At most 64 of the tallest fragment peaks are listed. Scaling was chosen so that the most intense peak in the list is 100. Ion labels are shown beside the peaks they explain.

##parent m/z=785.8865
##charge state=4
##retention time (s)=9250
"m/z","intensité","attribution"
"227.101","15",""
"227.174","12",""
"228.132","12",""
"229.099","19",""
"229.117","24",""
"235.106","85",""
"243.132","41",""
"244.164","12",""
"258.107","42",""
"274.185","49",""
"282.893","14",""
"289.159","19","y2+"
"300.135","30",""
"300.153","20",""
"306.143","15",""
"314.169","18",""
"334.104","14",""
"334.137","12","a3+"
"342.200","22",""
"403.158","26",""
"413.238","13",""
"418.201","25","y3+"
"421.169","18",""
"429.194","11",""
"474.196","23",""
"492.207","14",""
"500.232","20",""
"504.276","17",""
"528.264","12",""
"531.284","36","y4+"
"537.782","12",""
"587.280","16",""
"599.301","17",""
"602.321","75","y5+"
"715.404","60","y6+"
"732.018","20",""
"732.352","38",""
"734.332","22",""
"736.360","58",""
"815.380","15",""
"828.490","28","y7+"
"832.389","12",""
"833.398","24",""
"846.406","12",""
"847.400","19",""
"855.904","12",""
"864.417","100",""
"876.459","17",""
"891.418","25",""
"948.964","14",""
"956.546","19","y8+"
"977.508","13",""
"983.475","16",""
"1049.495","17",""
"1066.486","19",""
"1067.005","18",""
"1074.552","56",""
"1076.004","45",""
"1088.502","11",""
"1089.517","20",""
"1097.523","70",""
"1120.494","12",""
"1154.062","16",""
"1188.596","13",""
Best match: (ac)-MSTSKPNMSDLGQSLYAMAEQLIALENR
ID confidence: 0.90
Competing matches: none close
Modifications: acetylation on the N-terminus; Calculated monoisotopic mass: 3139.4988 Da; Precursor error: +5.8 ppm; Bonds covered: 7 of 27; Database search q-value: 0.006

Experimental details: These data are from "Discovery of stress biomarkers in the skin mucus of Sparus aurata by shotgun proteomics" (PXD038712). This sample is of Sparus aurata origin. Experimental condition: material: skin mucus; treatment: hypoxia. Proteolytic enzyme: trypsin. Instrument for these spectra: Q Exactive.